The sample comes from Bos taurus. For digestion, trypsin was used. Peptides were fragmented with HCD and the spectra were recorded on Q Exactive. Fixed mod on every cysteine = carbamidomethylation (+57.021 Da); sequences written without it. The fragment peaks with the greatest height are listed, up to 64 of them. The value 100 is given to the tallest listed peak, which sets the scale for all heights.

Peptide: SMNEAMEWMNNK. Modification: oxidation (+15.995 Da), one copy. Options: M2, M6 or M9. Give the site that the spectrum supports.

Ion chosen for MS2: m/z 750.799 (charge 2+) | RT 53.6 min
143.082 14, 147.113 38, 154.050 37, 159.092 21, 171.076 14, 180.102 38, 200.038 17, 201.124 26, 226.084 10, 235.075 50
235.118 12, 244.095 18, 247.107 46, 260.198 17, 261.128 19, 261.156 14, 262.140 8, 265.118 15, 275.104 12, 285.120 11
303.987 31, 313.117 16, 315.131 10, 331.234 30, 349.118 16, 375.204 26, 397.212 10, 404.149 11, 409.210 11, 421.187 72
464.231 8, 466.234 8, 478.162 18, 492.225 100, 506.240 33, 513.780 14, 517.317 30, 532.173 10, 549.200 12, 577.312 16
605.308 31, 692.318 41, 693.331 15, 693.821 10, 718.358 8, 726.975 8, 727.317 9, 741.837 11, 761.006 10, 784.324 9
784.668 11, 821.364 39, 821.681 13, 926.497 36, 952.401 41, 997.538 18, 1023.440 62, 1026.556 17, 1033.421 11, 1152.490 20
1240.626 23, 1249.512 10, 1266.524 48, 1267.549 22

The modification lies on M2, hence SM(+15.99)NEAMEWMNNK. Looking at b2 at 235.075, y8 at 1023.440 and y10 at 1266.524, the match is with M2, not with M6. Agreement with b2 at 235.075, y8 at 1023.440 and y10 at 1266.524 is found for M2 but not for M9.

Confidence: 99%
Marked peaks: y1 at 147.113; y2 at 261.156; y3 at 375.204; y4 at 506.240; y5 at 692.318; y6 at 821.364; y7 at 952.401; y8 at 1023.440; y9 at 1152.490; y10 at 1266.524; b2 at 235.075; b3 at 349.118; b4 at 478.162; b5 at 549.200; y10-17 at 1249.512; b2-64 at 171.076; b3-64 at 285.120; b5-17 at 532.173; int NEA at 315.131; W immonium at 159.092